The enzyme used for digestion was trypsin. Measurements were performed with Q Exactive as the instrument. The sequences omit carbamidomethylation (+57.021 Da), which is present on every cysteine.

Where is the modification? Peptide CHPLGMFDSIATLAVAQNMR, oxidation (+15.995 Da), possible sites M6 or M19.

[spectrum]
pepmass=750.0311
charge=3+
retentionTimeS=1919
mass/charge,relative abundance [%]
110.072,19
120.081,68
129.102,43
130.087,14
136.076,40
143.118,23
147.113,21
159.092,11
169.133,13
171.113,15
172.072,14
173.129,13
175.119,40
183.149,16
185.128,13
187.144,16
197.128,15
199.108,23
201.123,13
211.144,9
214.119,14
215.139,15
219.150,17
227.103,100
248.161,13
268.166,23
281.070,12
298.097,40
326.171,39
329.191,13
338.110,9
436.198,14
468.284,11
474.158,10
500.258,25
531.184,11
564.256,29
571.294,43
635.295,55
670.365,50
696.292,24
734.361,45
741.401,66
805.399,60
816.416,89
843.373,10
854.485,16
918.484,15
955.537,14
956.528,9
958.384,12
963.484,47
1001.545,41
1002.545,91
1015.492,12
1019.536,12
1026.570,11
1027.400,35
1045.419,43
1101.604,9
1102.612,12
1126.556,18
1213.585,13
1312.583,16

Fits M19, not M6: y5 at 635.295, y6 at 734.361 and y7 at 805.399. M19 bears the modification, and the peptide is CHPLGMFDSIATLAVAQNM(+15.99)R.

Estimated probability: 99%
Identified fragments: {"F immonium": 120.081, "y7-CH4SO": 741.401, "y7": 805.399, "y5": 635.295, "y6-CH4SO": 670.365, "y6": 734.361, "b9": 1045.419, "y5-CH4SO": 571.294, "b2": 298.097, "y1": 175.119, "y4": 564.256, "y4-CH4SO": 500.258, "b6": 696.292, "PLG internal": 268.166, "H immonium": 110.072, "y8-CH4SO": 854.485, "b12-H2O": 1312.583, "y8": 918.484, "y3": 436.198, "y9-CH4SO": 955.537, "b8": 958.384, "y9": 1019.536, "y10-CH4SO": 1026.570, "b7": 843.373}